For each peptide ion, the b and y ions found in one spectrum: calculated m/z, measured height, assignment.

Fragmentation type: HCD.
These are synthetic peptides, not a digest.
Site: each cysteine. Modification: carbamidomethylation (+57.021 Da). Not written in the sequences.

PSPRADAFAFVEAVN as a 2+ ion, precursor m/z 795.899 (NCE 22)
133.061/3 (y1),232.129/6 (y2),303.166/3 (y3),432.209/5 (y4),530.764/6 (b10^2),531.277/4 (y5)
580.298/9 (b11^2),624.310/2 (b6),644.820/34 (b12^2),678.346/2 (y6),680.338/100 (b13^2),695.347/2 (b7)
703.857/3 (y13^2),729.872/47 (b14^2),842.416/3 (b8),913.453/5 (b9),1060.521/6 (b10),1159.589/7 (b11)
1288.632/4 (b12),1359.669/5 (b13)

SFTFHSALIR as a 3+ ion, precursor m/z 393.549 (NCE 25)
175.119/10 (y1),235.108/13 (b2),288.203/6 (y2),336.155/2 (b3),348.711/100 (y6^2),401.287/11 (y3)
422.245/23 (y7^2),472.324/17 (y4),472.769/72 (y8^2),546.303/19 (y9^2),559.356/66 (y5),696.415/38 (y6)
843.484/4 (y7)

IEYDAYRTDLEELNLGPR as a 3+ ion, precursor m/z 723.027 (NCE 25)
243.134/38 (b2),272.172/2 (y2),329.193/8 (y3),406.197/2 (b3),442.277/3 (y4),521.224/1 (b4)
556.320/9 (y5),564.254/3 (b9^2),669.404/6 (y6),685.317/3 (b11^2),706.878/3 (y12^2),749.838/3 (b12^2)
788.410/7 (y13^2),798.447/6 (y7),823.928/13 (y14^2),881.442/21 (y15^2),919.944/1 (b15^2),927.489/4 (y8)
962.974/100 (y16^2),1027.495/25 (y17^2),1040.573/2 (y9),1127.500/4 (b9),1240.584/1 (b10),1369.627/1 (b11)
1498.670/2 (b12)